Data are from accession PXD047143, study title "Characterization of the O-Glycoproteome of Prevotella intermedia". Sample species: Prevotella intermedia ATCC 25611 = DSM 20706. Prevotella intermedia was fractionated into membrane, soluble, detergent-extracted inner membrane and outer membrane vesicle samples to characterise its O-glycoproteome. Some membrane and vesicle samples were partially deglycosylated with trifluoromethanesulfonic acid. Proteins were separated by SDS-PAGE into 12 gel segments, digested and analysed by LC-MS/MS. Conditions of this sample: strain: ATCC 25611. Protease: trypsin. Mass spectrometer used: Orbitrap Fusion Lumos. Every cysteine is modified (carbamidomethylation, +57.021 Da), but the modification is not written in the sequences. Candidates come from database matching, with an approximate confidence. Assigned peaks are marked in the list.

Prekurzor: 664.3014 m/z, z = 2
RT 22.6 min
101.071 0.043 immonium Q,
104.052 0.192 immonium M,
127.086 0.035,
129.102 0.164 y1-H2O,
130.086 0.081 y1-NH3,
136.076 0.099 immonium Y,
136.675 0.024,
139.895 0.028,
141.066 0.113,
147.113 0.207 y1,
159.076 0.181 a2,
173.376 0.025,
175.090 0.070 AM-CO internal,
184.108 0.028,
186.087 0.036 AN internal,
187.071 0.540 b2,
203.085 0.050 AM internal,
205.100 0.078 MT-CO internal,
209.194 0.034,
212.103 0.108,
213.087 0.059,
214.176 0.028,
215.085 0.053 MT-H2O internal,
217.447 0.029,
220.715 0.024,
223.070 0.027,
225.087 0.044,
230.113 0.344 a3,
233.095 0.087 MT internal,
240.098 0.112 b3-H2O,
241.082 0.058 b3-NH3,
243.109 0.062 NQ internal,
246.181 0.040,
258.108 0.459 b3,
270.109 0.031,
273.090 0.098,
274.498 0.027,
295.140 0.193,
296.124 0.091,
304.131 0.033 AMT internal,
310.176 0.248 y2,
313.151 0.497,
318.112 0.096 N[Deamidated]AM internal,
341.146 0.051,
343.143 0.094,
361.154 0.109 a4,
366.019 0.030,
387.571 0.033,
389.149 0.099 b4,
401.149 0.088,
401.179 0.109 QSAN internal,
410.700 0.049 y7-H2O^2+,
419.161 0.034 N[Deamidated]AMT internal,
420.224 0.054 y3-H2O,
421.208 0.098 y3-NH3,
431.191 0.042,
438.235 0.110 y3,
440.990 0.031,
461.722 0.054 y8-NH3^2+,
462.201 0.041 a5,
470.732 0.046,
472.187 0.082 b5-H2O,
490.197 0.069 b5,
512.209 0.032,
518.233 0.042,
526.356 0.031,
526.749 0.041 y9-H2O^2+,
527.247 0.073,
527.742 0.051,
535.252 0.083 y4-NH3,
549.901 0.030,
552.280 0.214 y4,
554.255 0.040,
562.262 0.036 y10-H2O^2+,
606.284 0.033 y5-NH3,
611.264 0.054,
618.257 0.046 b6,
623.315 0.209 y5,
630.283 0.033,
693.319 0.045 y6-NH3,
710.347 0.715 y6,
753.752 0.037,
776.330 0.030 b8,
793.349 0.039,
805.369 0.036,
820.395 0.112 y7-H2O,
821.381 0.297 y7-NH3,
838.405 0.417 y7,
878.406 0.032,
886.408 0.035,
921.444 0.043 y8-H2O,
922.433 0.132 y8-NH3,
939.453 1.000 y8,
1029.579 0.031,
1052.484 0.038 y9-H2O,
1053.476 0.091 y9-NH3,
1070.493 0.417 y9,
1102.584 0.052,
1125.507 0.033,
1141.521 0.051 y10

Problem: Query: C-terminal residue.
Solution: K (lysine).

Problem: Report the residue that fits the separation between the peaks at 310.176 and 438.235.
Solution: A gap of 128.059 fits glutamine (Q), residue mass 128.059.

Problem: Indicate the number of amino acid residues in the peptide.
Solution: 12 amino acid residues.

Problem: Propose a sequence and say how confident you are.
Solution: AN[Deamidated]AMTQSANQYK (prob. 95%)